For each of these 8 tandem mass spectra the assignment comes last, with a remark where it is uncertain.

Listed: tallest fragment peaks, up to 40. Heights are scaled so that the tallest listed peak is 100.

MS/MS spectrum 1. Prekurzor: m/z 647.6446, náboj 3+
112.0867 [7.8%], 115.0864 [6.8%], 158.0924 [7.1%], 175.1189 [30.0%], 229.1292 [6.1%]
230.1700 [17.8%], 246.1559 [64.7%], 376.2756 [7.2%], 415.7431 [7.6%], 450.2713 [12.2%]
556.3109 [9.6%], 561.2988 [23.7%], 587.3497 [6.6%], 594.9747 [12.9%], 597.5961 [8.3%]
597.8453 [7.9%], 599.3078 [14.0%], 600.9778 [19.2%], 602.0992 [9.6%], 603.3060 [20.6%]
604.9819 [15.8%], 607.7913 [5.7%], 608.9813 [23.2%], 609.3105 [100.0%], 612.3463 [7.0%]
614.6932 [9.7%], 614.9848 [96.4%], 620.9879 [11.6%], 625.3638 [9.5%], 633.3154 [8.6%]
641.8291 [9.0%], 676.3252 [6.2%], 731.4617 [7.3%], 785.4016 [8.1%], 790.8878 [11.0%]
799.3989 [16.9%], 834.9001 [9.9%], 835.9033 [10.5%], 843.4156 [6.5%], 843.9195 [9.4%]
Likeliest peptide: [TMT6plex]-GWRPSS[Phospho]REDSVEAR
Certainty: about even
Alternative assignments: [TMT6plex]-GWRPS[Phospho]SREDSVEAR (about even)
Positional isomers that this scan does not fully resolve.
Observed mass: 1939.912 Da
Explained peaks (best match): 112.0867 is R-NH3 immonium, 158.0924 is y1-NH3, 175.1189 is y1, 229.1292 is y2-NH3, 230.1700 is intact tag, 246.1559 is y2, 561.2988 is y5, 607.7913 is y11-H3PO4++, 612.3463 is b3-NH3, 614.9848 is precursor-H3PO4+++, 641.8291 is b9-H3PO4++, 676.3252 is y6, 799.3989 is b12-H3PO4++

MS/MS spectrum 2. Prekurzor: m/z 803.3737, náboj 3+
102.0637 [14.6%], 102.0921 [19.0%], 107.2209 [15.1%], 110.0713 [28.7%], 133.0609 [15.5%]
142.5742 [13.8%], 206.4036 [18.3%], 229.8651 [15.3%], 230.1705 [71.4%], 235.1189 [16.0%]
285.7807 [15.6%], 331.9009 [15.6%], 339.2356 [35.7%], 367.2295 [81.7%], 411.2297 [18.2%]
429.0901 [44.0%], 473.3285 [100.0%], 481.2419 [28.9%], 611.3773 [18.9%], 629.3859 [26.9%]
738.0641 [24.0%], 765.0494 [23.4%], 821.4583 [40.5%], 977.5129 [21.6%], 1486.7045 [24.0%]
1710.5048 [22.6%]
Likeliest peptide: [TMT6plex]-HPASAQSS[Phospho]PSSTPHSS[Phospho]PK[TMT6plex]
Certainty: about even
Alternative assignments: [TMT6plex]-HPASAQSSPSST[Phospho]PHSS[Phospho]PK[TMT6plex] (less likely); [TMT6plex]-HPASAQSS[Phospho]PSSTPHS[Phospho]SPK[TMT6plex] (less likely); [TMT6plex]-HPASAQSSPS[Phospho]STPHSS[Phospho]PK[TMT6plex] (less likely)
Positional isomers that this scan does not fully resolve.
Observed mass: 2407.099 Da
Explained peaks (best match): 110.0713 is H immonium, 230.1705 is intact tag, 235.1189 is internal-PH, 339.2356 is a1, 367.2295 is b1, 411.2297 is b6++, 473.3285 is y2, 481.2419 is y6++, 629.3859 is y4-H3PO4, 821.4583 is b6, 977.5129 is b8-H3PO4

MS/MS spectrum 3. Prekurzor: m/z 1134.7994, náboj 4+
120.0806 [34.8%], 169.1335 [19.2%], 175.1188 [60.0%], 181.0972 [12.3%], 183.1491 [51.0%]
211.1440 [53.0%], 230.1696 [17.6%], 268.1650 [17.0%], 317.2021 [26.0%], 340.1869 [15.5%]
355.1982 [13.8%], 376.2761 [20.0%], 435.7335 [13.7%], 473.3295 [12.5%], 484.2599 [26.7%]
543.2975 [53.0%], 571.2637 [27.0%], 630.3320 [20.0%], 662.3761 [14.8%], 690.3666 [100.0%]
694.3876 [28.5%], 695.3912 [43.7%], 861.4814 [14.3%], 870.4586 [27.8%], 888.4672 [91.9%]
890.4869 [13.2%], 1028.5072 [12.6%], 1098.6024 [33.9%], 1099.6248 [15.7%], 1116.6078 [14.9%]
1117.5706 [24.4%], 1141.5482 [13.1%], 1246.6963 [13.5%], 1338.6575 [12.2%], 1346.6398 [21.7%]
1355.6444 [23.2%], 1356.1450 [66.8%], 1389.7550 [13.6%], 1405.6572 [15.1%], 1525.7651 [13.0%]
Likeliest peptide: [TMT6plex]-SPEFPTPLFSGPLEPVASDSVLSEGSPLTEPEESS[Phospho]PSRDR
Certainty: about even
Alternative assignments: [TMT6plex]-SPEFPTPLFSGPLEPVASDSVLSEGSPLTEPEES[Phospho]SPSRDR (less likely)
Positional isomers that this scan does not fully resolve.
Observed mass: 4535.168 Da
Explained peaks (best match): 120.0806 is F immonium, 175.1188 is y1, 183.1491 is internal-PL-CO, 211.1440 is internal-PL, 230.1696 is intact tag, 268.1650 is internal-GPL, 317.2021 is b1, 340.1869 is internal-PLE, 355.1982 is internal-SGPL, 543.2975 is b3, 571.2637 is y10-H3PO4++, 630.3320 is y5, 690.3666 is b4, 870.4586 is b6-H2O, 888.4672 is b6, 1098.6024 is b8, 1355.6444 is y26-H3PO4++, 1356.1450 is y26-H3PO4++ iso1

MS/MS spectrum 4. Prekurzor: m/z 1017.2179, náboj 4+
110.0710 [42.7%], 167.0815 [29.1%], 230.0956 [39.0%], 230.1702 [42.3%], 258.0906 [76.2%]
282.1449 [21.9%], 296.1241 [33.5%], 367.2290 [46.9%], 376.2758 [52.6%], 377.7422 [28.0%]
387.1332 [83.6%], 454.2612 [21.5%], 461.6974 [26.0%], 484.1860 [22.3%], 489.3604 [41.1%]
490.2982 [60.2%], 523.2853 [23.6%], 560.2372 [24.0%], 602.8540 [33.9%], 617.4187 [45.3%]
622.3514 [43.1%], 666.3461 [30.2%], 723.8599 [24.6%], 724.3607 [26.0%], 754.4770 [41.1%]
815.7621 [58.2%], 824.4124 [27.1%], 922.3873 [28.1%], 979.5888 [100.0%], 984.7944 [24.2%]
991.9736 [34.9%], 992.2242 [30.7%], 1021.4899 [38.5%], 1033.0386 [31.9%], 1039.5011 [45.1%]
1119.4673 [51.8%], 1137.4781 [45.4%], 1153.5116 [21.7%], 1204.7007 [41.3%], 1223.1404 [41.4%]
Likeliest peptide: [TMT6plex]-HSS[Phospho]VSDSQPC[Carbamidomethyl]EPPSVGIDYSQGAS[Phospho]PQPQHQLK[TMT6plex]
Certainty: about even
Alternative assignments: [TMT6plex]-HSS[Phospho]VSDSQPC[Carbamidomethyl]EPPSVGIDYS[Phospho]QGASPQPQHQLK[TMT6plex] (less likely); [TMT6plex]-HSSVS[Phospho]DSQPC[Carbamidomethyl]EPPSVGIDYSQGAS[Phospho]PQPQHQLK[TMT6plex] (less likely)
Positional isomers that this scan does not fully resolve.
Observed mass: 4064.842 Da
Explained peaks (best match): 110.0710 is H immonium, 230.0956 is internal-PC[Carbamidomethyl]-CO, 230.1702 is intact tag, 258.0906 is internal-PC[Carbamidomethyl], 282.1449 is internal-PPS, 367.2290 is b1, 376.2758 is y1, 377.7422 is y4++, 387.1332 is internal-PC[Carbamidomethyl]E, 454.2612 is b2, 461.6974 is b6++, 484.1860 is internal-PC[Carbamidomethyl]EP, 489.3604 is y2, 490.2982 is y6++, 523.2853 is b3-H3PO4, 560.2372 is b8-H2O++, 602.8540 is y8++, 617.4187 is y3, 622.3514 is b4-H3PO4, 754.4770 is y4, 824.4124 is b6-H3PO4, 922.3873 is b6, 979.5888 is y6, 1033.0386 is y17-H3PO4++, 1039.5011 is b8-H3PO4, 1119.4673 is b8-H2O, 1137.4781 is b8, 1204.7007 is y8, 1223.1404 is y21-H3PO4++

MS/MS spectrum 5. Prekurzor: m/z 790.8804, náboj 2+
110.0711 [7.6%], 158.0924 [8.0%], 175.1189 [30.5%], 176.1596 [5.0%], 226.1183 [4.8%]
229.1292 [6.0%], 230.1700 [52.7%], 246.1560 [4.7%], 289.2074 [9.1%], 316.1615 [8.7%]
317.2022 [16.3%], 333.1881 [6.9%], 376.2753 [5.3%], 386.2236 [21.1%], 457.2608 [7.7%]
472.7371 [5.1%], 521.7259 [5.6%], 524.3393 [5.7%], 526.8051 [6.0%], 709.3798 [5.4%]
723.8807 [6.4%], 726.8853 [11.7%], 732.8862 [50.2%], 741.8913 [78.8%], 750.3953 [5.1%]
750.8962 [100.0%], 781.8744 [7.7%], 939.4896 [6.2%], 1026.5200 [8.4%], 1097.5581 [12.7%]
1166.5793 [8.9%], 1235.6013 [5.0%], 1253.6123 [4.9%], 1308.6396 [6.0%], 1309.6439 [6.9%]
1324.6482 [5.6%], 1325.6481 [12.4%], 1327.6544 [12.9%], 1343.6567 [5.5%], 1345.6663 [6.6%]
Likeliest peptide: [TMT6plex]-SS[Phospho]ASFSTTAVSAR
Certainty: almost certain
PTMs: a TMT 6/10/11-plex tag on the N-terminus and phosphorylation on S2
Formula: C60[13C]4H107N17[15N]O26P
Calculated monoisotopic mass: 1579.7446 Da
Observed mass: 1579.746 Da
Explained peaks: 158.0924 is y1-NH3, 175.1189 is y1, 229.1292 is y2-NH3, 230.1700 is intact tag, 246.1560 is y2, 289.2074 is a1, 316.1615 is y3-NH3, 317.2022 is b1, 333.1881 is y3, 386.2236 is b2-H3PO4, 457.2608 is b3-H3PO4, 741.8913 is precursor-H3PO4++, 781.8744 is precursor-H2O++, 939.4896 is y9, 1026.5200 is y10, 1097.5581 is y11, 1166.5793 is y12-H3PO4

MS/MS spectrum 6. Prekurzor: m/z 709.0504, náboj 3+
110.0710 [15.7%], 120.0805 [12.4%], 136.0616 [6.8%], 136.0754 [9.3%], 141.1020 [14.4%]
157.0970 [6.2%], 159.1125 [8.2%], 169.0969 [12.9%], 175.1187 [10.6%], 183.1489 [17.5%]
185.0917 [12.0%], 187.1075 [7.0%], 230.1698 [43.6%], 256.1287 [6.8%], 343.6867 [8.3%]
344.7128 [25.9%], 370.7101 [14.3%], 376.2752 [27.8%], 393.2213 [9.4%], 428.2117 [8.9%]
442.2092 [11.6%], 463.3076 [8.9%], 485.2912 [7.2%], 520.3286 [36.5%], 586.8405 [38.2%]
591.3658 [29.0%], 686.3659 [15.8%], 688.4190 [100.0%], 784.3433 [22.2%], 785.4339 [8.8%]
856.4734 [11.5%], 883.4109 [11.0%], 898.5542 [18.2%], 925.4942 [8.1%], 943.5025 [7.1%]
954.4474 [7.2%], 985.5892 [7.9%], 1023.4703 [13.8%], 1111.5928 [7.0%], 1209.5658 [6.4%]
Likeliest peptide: [TMT6plex]-SVS[Phospho]SNVASVSPIPAGSK[TMT6plex]
Certainty: more likely than not
Alternative assignments: [TMT6plex]-SVSS[Phospho]NVASVSPIPAGSK[TMT6plex] (less likely); [TMT6plex]-S[Phospho]VSSNVASVSPIPAGSK[TMT6plex] (less likely)
Positional isomers that this scan does not fully resolve.
Observed mass: 2124.129 Da
Explained peaks (best match): 141.1020 is internal-PA-CO, 157.0970 is internal-SP-CO, 159.1125 is internal-SV-CO, 169.0969 is internal-PA, 185.0917 is internal-SP, 187.1075 is internal-SV, 230.1698 is intact tag, 344.7128 is y5++, 376.2752 is y1, 463.3076 is y2, 485.2912 is b3-H3PO4, 520.3286 is y3, 591.3658 is y4, 686.3659 is b5-H3PO4, 688.4190 is y5, 784.3433 is b5, 785.4339 is b6-H3PO4, 856.4734 is b7-H3PO4, 883.4109 is b6, 898.5542 is y7, 943.5025 is b8-H3PO4, 954.4474 is b7, 985.5892 is y8, 1023.4703 is b8-H2O, 1209.5658 is b10-H2O

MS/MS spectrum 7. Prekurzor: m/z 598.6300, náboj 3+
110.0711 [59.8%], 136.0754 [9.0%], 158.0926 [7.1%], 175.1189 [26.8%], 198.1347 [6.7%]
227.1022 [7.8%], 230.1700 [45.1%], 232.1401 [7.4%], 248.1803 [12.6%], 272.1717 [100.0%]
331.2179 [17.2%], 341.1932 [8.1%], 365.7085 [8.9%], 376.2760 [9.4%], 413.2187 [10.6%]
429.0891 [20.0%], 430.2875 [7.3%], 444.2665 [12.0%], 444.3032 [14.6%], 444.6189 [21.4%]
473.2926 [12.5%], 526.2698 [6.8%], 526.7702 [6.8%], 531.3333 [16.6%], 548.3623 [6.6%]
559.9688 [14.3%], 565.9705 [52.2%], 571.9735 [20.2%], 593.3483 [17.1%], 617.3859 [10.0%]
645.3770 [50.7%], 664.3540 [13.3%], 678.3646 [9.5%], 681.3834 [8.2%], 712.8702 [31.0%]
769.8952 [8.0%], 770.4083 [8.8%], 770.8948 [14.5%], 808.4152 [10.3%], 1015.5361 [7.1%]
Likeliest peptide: [TMT6plex]-TISNPEGSPSRS[Phospho]PR
Certainty: highly likely
PTMs: a TMT 6/10/11-plex tag on the N-terminus and phosphorylation on S12
Formula: C68[13C]4H122N22[15N]O28P
Calculated monoisotopic mass: 1792.8672 Da
Observed mass: 1792.868 Da
Explained peaks: 158.0926 is y1-NH3, 175.1189 is y1, 227.1022 is internal-PE, 230.1700 is intact tag, 272.1717 is y2, 331.2179 is b1, 341.1932 is y3-H3PO4, 413.2187 is y8-H3PO4++, 444.3032 is b2, 526.2698 is y10-H3PO4++, 526.7702 is y10-H3PO4++ iso1, 531.3333 is b3, 565.9705 is precursor-H3PO4+++, 617.3859 is a4, 645.3770 is b4, 678.3646 is b11++, 681.3834 is y6-H3PO4, 712.8702 is b12-H3PO4++

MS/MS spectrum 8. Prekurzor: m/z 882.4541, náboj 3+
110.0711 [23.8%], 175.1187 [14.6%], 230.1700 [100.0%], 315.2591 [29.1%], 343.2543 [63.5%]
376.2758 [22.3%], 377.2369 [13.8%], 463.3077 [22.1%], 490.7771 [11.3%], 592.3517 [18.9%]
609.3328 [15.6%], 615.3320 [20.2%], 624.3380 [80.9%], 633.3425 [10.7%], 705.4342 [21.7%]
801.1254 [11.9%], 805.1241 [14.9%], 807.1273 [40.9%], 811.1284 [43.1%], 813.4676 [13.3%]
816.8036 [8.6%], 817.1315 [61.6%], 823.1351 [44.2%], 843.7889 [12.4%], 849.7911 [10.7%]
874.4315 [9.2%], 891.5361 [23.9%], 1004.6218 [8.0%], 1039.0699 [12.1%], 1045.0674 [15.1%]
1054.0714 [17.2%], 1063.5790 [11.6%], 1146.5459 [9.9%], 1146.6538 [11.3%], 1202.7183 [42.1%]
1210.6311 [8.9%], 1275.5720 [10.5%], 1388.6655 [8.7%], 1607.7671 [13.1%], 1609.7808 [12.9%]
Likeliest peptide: [TMT6plex]-LPNNS[Phospho]SRPST[Phospho]PTISVLESK[TMT6plex]
Certainty: less likely
Alternative assignments: [TMT6plex]-LPNNSS[Phospho]RPST[Phospho]PTISVLESK[TMT6plex] (less likely); [TMT6plex]-LPNNS[Phospho]SRPS[Phospho]TPTISVLESK[TMT6plex] (less likely); [TMT6plex]-LPNNSS[Phospho]RPS[Phospho]TPTISVLESK[TMT6plex] (less likely)
Positional isomers that this scan does not fully resolve.
Observed mass: 2644.340 Da
Explained peaks (best match): 230.1700 is intact tag, 315.2591 is a1, 343.2543 is b1, 376.2758 is y1, 463.3077 is y2, 490.7771 is b7-H3PO4++, 592.3517 is y3, 705.4342 is y4, 813.4676 is y13-H3PO4++, 849.7911 is precursor-H3PO4+++, 891.5361 is y6, 1004.6218 is y7, 1202.7183 is y9

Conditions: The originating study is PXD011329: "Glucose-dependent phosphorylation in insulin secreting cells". Species of origin: Rattus norvegicus. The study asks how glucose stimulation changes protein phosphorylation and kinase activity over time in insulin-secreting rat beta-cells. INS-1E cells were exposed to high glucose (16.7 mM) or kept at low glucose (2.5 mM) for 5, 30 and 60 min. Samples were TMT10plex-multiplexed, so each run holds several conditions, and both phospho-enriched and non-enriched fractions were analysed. Digest: trypsin. Recorded on LTQ Orbitrap Elite.